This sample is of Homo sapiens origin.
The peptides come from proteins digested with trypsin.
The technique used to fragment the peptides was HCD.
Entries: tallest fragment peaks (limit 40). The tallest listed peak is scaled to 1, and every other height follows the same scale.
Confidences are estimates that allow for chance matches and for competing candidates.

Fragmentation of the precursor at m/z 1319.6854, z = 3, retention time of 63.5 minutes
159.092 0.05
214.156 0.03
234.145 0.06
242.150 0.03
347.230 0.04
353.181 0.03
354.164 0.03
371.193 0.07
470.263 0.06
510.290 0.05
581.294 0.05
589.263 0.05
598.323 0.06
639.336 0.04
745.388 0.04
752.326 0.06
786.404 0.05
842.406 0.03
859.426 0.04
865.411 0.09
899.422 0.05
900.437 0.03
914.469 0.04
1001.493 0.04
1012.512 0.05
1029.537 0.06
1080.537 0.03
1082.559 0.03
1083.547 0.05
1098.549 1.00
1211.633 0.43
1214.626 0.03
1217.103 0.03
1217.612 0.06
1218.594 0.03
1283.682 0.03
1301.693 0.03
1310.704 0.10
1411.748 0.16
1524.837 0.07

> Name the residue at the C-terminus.
Lysine (K).

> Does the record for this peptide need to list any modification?
None.

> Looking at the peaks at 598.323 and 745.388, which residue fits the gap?
The observed gap, 147.065, agrees with the residue mass of phenylalanine (F), 147.068.

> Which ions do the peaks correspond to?
234.145 [y2], 347.230 [y3], 510.290 [y4], 639.336 [y5], 786.404 [y6], 914.469 [y8], 1001.493 [y9], 1098.549 [y10], 1211.633 [y11], 1310.704 [y12], 1411.748 [y13], 1524.837 [y14], 242.150 [b2], 371.193 [b3], 470.263 [b4], 598.323 [b6], 745.388 [b7], 859.426 [b8], 1029.537 [b10], 1080.537 [y10-H2O], 353.181 [b3-H2O], 354.164 [b3-NH3], 581.294 [b6-NH3], 842.406 [b8-NH3], 899.422 [b9-NH3], 1012.512 [b10-NH3], 1082.559 [b11-H2O], 1083.547 [b11-NH3], 214.156 [a2], 589.263 [PSGAFE internal], 159.092 [immonium W]

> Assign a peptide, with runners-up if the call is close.
QIEVGAFNGLASLNTLELFDNWLTVIPSGAFEYLSK, near certain

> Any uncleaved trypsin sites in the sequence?
No.

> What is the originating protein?
Leucine-rich repeat-containing protein 4 (LRRC4, Q9HBW1), residues 113 to 148.

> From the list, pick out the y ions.
y2, y3, y4, y5, y6, y8, y9, y10, y11, y12, y13 and y14.